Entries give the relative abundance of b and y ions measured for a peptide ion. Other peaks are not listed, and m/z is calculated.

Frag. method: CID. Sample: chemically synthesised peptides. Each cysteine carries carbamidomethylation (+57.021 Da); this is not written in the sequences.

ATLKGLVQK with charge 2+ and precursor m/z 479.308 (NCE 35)
886.572[1] = y8
811.504[29] = b8
785.524[23] = y7
683.445[32] = b7
672.440[42] = y6
584.377[12] = b6
544.345[100] = y5
487.324[4] = y4
443.790[32] = y8^2
414.271[4] = b4
406.255[4] = b8^2
393.266[64] = y7^2
374.240[11] = y3
342.226[2] = b7^2
336.724[7] = y6^2
292.692[1] = b6^2
286.176[1] = b3
275.171[9] = y2
244.166[1] = y4^2
173.092[6] = b2
147.113[12] = y1

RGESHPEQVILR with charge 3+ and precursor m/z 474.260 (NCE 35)
1078.600[1] = y9
1020.486[1] = b9
991.568[1] = y8
921.417[1] = b8
854.509[12] = y7
793.359[1] = b7
757.457[8] = y6
664.316[1] = b6
632.836[1] = y11^2
628.414[31] = y5
623.831[2] = b11^2
604.325[1] = y10^2
567.289[82] = b10^2
567.263[82] = b5
539.804[15] = y9^2
510.746[9] = b9^2
500.355[9] = y4
461.212[9] = b8^2
430.204[4] = b4
427.758[100] = y7^2
401.287[7] = y3
397.183[15] = b7^2
379.232[1] = y6^2
343.172[9] = b3
332.662[1] = b6^2
314.711[1] = y5^2
288.203[2] = y2
284.135[6] = b5^2
215.606[1] = b4^2
214.130[1] = b2
201.147[1] = y3^2
175.119[2] = y1

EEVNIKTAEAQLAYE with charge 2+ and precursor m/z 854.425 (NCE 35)
1560.790[1] = b14
1449.758[2] = y13
1397.727[67] = b13
1350.690[9] = y12
1326.690[40] = b12
1236.647[6] = y11
1213.606[42] = b11
1123.563[39] = y10
1085.547[30] = b10
1014.510[32] = b9
995.468[11] = y9
894.420[4] = y8
885.468[17] = b8
823.383[14] = y7
814.430[12] = b7
789.904[3] = y14^2
780.899[100] = b14^2
725.383[13] = y13^2
713.383[7] = b6
699.367[74] = b13^2
694.341[20] = y6
675.849[1] = y12^2
663.849[23] = b12^2
623.304[19] = y5
618.827[1] = y11^2
607.307[6] = b11^2
585.288[27] = b5
562.285[1] = y10^2
543.277[2] = b10^2
507.759[1] = b9^2
495.245[19] = y4
472.204[3] = b4
443.237[1] = b8^2
382.161[9] = y3
358.161[4] = b3
311.124[36] = y2
259.092[2] = b2

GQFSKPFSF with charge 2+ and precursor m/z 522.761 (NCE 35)
879.436[34] = b8
859.435[100] = y7
792.404[12] = b7
712.366[49] = y6
645.336[1] = b6
625.334[11] = y5
548.283[16] = b5
497.239[34] = y4
494.250[2] = y8^2
440.222[34] = b8^2
420.188[12] = b4
400.187[1] = y3
396.706[1] = b7^2
333.156[24] = b3
323.171[1] = b6^2
313.171[1] = y5^2
253.118[9] = y2
186.087[32] = b2
166.086[20] = y1

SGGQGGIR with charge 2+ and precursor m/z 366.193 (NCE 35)
644.347[7] = y7
587.326[38] = y6
557.268[5] = b7
530.305[16] = y5
444.184[1] = b6
402.246[100] = y4
387.162[4] = b5
345.224[20] = y3
330.141[40] = b4
322.677[9] = y7^2
294.167[18] = y6^2
288.203[6] = y2
265.656[8] = y5^2
202.082[12] = b3
175.119[13] = y1
145.061[20] = b2

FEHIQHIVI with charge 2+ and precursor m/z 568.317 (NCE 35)
1004.531[2] = b8
988.557[1] = y8
905.463[13] = b7
859.515[2] = y7
792.379[7] = b6
722.456[2] = y6
655.320[2] = b5
609.372[1] = y5
527.261[2] = b4
502.769[100] = b8^2
494.782[2] = y8^2
481.313[2] = y4
453.235[42] = b7^2
430.261[6] = y7^2
414.177[3] = b3
396.693[6] = b6^2
344.254[1] = y3
328.164[1] = b5^2
305.190[1] = y5^2
277.118[1] = b2
264.134[1] = b4^2
241.160[1] = y4^2
231.170[5] = y2

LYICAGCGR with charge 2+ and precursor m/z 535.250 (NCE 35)
956.408[3] = y8
895.380[2] = b8
838.359[5] = b7
793.344[100] = y7
680.260[93] = y6
678.328[4] = b6
621.307[19] = b5
550.269[7] = b4
520.230[37] = y5
478.707[10] = y8^2
449.193[41] = y4
397.176[65] = y7^2
392.171[8] = y3
390.239[19] = b3
340.634[2] = y6^2
277.155[64] = b2
260.618[1] = y5^2
232.140[5] = y2
225.100[1] = y4^2
175.119[1] = y1

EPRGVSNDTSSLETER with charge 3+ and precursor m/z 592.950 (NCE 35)
1243.591[1] = b12
1130.507[1] = b11
1043.475[3] = b10
1037.475[3] = y9
956.443[6] = b9
922.448[16] = y8
855.396[9] = b8
821.400[70] = y7
801.866[3] = b15^2
740.369[3] = b7
737.344[8] = b14^2
734.368[58] = y6
697.823[2] = y13^2
686.821[14] = b13^2
669.313[3] = y12^2
647.336[39] = y5
626.326[1] = b6
622.299[41] = b12^2
619.778[2] = y11^2
576.262[9] = y10^2
565.757[19] = b11^2
539.294[14] = b5
534.252[100] = y4
522.241[29] = b10^2
519.241[4] = y9^2
478.725[39] = b9^2
461.727[16] = y8^2
440.225[1] = b4
428.201[7] = b8^2
411.204[17] = y7^2
405.209[36] = y3
383.204[2] = b3
370.688[1] = b7^2
367.688[5] = y6^2
324.172[5] = y5^2
313.666[1] = b6^2
304.162[9] = y2
270.150[1] = b5^2
227.103[1] = b2
203.108[1] = y3^2
192.106[1] = b3^2
175.119[3] = y1

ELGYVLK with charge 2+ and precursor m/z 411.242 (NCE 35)
692.434[1] = y6
675.371[1] = b6
579.350[26] = y5
562.287[1] = b5
522.329[4] = y4
463.219[1] = b4
359.265[100] = y3
346.721[1] = y6^2
300.155[1] = b3
290.179[1] = y5^2
260.197[27] = y2
243.134[2] = b2
147.113[9] = y1

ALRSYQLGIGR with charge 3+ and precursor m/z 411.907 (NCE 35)
893.484[1] = y8
889.489[1] = b8
832.468[1] = b7
719.383[14] = b6
643.389[2] = y6
591.325[5] = b5
581.838[2] = y10^2
530.301[2] = b10^2
525.296[28] = y9^2
515.330[35] = y5
501.790[5] = b9^2
447.246[1] = y8^2
445.248[12] = b8^2
428.262[1] = b4
416.737[1] = b7^2
403.730[39] = y7^2
402.246[100] = y4
360.195[28] = b6^2
345.224[13] = y3
341.230[2] = b3
322.198[3] = y6^2
296.166[3] = b5^2
258.169[7] = y5^2
232.140[12] = y2
201.627[3] = y4^2
185.128[4] = b2
175.119[2] = y1
173.116[1] = y3^2
171.118[1] = b3^2

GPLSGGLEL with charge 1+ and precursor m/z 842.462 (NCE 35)
785.440[3] = y8
711.367[100] = b8
688.388[9] = y7
582.325[38] = b7
575.304[20] = y6
488.271[4] = y5
469.241[8] = b6
431.250[1] = y4
412.219[4] = b5
374.229[3] = y3
355.198[5] = b4
268.166[5] = b3
261.145[4] = y2

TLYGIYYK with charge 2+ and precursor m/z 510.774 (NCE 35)
919.492[1] = y7
874.435[1] = b7
806.408[100] = y6
711.371[1] = b6
643.345[14] = y5
586.324[1] = y4
548.308[1] = b5
473.239[3] = y3
460.250[1] = y7^2
435.224[1] = b4
403.708[5] = y6^2
378.202[4] = b3
322.176[1] = y5^2
310.176[1] = y2
215.139[21] = b2
147.113[1] = y1